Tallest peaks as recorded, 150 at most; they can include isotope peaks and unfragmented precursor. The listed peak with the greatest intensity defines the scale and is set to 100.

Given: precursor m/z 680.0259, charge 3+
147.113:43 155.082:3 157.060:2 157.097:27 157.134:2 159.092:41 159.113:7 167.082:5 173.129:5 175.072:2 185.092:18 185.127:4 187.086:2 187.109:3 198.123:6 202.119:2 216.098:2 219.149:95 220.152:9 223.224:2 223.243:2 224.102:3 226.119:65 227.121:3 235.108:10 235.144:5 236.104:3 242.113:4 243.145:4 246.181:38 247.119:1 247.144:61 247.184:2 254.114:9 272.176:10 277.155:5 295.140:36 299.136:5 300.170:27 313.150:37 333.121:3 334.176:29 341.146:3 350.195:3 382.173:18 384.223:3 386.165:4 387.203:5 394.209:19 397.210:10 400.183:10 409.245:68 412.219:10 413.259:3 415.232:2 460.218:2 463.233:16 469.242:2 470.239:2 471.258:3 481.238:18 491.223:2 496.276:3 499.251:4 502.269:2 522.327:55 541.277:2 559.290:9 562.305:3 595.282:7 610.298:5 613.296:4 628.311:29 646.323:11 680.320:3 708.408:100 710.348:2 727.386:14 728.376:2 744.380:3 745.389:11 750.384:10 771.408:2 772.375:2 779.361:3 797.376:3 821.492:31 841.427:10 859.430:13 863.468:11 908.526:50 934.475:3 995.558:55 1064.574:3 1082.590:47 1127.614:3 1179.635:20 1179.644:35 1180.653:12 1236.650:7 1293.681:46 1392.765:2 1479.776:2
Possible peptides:
#1 VFSPQSVGGPSSSLWLYVK [99%]
Modified residues: none; Formula: C96H144N22O27; Calculated monoisotopic mass: 2037.0571 Da; Intensity explained: 85%; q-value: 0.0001; From protein: Putative glyoxalase/bleomycin resistance protein/dioxygenase (NVIE_025150, A0A060HJQ9); Location: 76-94; Measured neutral mass: 2037.056 Da; Order taken from the database: V1-F2, P4-Q5
Fragment ions: y5 = 708.408 | a2 = 219.149 | y3 = 409.245 | internal PQ = 226.119 | b2 = 247.144 | y4 = 522.327 | y8 = 995.558 | y7 = 908.526 | y9 = 1082.590 | y12 = 1293.681 | y1 = 147.113 | W immonium = 159.092 | y2 = 246.181 | internal SPQ = 313.150 | internal SPQ-H2O = 295.140 | y10 = 1179.644 | y6 = 821.492 | b6-H2O = 628.311 | b3 = 334.176 | internal VG = 157.097 | internal LW = 300.170 | internal SP = 185.092 | internal WLY = 463.233 | b7-H2O = 727.386 | b9 = 859.430 | y10+i = 1180.653 | b7 = 745.389 | b6 = 646.323 | internal LW-CO = 272.176 | internal SPQS = 400.183 | internal PQSV = 412.219 | internal FS = 235.108 | b9-H2O = 841.427 | a2+i = 220.152 | b5 = 559.290 | y11 = 1236.650 | internal SV-CO = 159.113 | internal PQ-CO = 198.123 | internal SLW = 387.203 | internal SP-H2O = 167.082 | internal LY = 277.155 | internal GGPS = 299.136 | internal GPS = 242.113 | internal GP = 155.082 | internal WLYV = 562.305 | internal GPS-H2O = 224.102 | internal SV = 187.109 | internal PQ+i = 227.121 | y9-H2O = 1064.574 | internal SS = 175.072 | y13 = 1392.765 | internal FSPQ = 460.218 | y14 = 1479.776 | b5-H2O = 541.277 | internal QS = 216.098 | internal PQSVG = 469.242 | y2+i = 247.184 | internal SS-H2O = 157.060

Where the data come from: Origin (species): Nitrososphaera viennensis EN76. Conditions of this sample: strain: EN76; material: cells; treatment: copper limitation (TETA chelator); time: 13 days; extract: TRIzol protein extract. Peptides were generated by digestion with trypsin. Recorded on Q Exactive Plus. These are deconvoluted peaks, so an ion of higher charge, the precursor included, can appear at its 1+ m/z.